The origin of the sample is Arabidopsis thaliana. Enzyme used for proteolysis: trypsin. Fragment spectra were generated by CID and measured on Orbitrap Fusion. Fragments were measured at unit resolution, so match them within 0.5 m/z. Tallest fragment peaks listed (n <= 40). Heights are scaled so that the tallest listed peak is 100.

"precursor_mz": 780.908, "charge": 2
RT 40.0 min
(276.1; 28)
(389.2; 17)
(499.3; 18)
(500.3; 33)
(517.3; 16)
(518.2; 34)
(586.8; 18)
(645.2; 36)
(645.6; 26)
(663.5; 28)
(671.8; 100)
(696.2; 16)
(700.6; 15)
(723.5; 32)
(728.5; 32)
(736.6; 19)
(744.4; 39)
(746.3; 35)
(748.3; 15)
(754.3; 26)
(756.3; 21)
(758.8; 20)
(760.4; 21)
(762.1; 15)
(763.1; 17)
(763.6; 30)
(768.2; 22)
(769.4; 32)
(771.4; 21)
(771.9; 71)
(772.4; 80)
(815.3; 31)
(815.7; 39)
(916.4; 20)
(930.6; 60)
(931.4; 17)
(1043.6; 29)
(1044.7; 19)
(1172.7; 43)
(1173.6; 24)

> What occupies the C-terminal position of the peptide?
Lysine, K.

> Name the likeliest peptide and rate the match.
- SMGLELDAVKQNQK, 0.99

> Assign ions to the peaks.
y4 (517.3) | y5 (645.2) | y6 (744.4) | y7 (815.7) | y8 (930.6) | y9 (1043.6) | y10 (1172.7) | y12++ (671.8) | b3 (276.1) | b5 (518.2) | b7 (746.3) | b9 (916.4) | y4-H2O (499.3) | b5-H2O (500.3) | b4 or y3 (389.2) | y10++ or b11++ (586.8) | precursor-H2O++ (771.9) | y10 isotope (1173.6)